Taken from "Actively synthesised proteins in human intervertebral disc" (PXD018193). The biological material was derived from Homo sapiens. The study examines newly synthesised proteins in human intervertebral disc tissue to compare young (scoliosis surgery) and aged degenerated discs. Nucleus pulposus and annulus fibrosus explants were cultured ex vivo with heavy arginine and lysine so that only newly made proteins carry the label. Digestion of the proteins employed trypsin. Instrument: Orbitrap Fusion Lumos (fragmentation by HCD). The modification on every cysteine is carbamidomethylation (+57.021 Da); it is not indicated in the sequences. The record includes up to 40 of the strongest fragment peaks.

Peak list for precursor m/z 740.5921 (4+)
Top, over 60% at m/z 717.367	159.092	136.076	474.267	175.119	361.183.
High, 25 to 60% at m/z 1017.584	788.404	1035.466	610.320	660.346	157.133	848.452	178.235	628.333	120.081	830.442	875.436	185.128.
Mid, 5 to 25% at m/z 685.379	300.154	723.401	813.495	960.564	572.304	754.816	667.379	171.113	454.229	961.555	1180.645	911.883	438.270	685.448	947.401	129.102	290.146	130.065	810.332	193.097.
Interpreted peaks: no ion series assigned
Peptide candidates: not identified
Precursor neutral mass: 2958.339 Da